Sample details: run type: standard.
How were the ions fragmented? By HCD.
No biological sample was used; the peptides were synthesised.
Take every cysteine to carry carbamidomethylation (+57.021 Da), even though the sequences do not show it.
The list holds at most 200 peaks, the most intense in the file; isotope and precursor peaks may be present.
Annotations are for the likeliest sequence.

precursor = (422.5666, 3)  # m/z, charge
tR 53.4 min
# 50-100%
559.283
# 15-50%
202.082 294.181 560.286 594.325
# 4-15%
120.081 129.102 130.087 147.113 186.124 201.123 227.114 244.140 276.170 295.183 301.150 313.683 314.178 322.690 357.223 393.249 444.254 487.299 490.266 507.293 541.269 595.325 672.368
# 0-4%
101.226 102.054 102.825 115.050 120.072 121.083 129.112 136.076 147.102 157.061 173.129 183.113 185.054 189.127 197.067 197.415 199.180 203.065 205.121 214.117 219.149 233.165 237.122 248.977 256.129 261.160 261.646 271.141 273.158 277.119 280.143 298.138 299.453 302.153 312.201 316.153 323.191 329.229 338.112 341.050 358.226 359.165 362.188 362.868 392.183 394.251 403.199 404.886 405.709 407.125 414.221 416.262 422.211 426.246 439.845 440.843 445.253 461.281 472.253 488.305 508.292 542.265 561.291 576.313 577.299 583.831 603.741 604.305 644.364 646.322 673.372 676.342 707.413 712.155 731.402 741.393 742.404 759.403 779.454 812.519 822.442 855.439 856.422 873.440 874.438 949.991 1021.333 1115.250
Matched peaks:
147.11 y1 +K
294.18 y2 +F
393.25 y3 +V
507.29 y4 +N
594.33 y5 +S
707.41 y6 +L
822.44 y7 +D
244.14 b2 +SR
357.22 b3 +I
444.25 b4 +S
559.28 b5 +D
280.14 b5++
672.37 b6 +L
759.40 b7 +S
873.44 b8 +N
129.10 y1-H2O
130.09 y1-NH3
276.17 y2-H2O
490.27 y4-NH3
576.31 y5-H2O
577.30 y5-NH3
227.11 b2-NH3
426.25 b4-H2O
214.12 b4-NH3++
541.27 b5-H2O
271.14 b5-H2O++
741.39 b7-H2O
855.44 b8-H2O
856.42 b8-NH3
329.23 a3
416.26 a4
731.40 a7
173.13 IS-CO internal
183.11 IS-H2O internal
185.05 SD-H2O internal
201.12 IS internal
202.08 SN internal
203.07 SD internal
298.14 ISD-H2O internal
301.15 SNV internal
316.15 ISD internal
472.25 RISD internal
120.08 F immonium
129.11 R immonium
121.08 F immonium M+1
295.18 y2 M+1
302.15 SNV internal M+1
358.23 b3 M+1
394.25 y3 M+1
445.25 b4 M+1
508.29 y4 M+1
560.29 b5 M+1
561.29 b5 M+2
595.33 y5 M+1
673.37 b6 M+1
874.44 b8 M+1
First choice: SRISDLSNVFK [0.99]
Modified residues: none; Elemental formula: C55H92N16O18; Calculated monoisotopic mass: 1264.6776 Da; Precursor mass error: +0.3 ppm; Explained intensity: 79%; Cleavages seen: 9 of 10